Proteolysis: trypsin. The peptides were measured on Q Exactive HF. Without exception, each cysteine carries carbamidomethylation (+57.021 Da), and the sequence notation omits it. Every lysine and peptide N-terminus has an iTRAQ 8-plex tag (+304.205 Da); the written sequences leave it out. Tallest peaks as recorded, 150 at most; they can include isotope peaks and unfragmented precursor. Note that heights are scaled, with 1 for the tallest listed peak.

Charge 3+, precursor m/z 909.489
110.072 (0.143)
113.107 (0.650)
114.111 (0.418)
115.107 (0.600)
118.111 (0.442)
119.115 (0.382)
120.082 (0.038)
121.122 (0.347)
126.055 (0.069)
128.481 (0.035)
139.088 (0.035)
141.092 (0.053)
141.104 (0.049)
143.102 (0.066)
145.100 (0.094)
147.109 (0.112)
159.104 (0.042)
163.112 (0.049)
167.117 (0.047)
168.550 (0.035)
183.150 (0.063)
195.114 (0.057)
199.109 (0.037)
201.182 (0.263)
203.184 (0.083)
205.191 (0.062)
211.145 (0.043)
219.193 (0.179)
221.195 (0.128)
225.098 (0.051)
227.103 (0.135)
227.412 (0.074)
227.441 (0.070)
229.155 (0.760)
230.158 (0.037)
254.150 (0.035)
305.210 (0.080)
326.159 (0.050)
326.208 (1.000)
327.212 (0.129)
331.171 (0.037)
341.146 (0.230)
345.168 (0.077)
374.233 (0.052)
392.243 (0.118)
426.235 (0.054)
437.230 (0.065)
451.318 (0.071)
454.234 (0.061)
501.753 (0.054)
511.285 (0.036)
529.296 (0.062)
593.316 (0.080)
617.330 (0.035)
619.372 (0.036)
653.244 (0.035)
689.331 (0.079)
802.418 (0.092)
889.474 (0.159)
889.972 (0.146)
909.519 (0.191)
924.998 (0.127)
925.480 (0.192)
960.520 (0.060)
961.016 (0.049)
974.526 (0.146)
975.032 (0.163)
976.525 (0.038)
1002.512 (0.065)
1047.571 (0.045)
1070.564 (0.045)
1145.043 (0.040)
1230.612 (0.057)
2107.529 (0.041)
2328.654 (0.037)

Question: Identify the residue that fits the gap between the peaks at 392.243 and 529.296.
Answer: A residue mass of 137.059, that of histidine (H), matches the observed gap of 137.053.

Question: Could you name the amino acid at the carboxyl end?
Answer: Leucine or isoleucine [L/I].

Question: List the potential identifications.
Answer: SHCIAEIDKDAVPENLPPL
Match confidence: very high

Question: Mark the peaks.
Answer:
- 110.072: immonium H
- 113.107: reporter ion
- 114.111: reporter ion
- 115.107: reporter ion
- 118.111: reporter ion
- 119.115: reporter ion
- 121.122: reporter ion
- 167.117: internal PP-28
- 195.114: internal PP
- 199.109: internal PE-28
- 211.145: y2-18
- 227.103: internal PE
- 229.155: y2
- 230.158: y2 iso1
- 326.208: y3
- 327.212: y3 iso1
- 341.146: internal PEN
- 345.168: b3(2+)
- 392.243: b1
- 437.230: b5(2+)
- 501.753: b6(2+)
- 511.285: b2-18
- 529.296: b2
- 619.372: internal KDA
- 689.331: b3
- 802.418: b4
- 889.474: b10(2+)
- 889.972: b10(2+) iso1
- 924.998: b11(2+)
- 974.526: b12(2+)
- 975.032: b12(2+) iso1
- 1002.512: b6
- 1230.612: b8

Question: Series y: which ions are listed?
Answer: y2 and y3.

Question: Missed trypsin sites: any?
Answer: Missed cleavage count: 1; located after K9.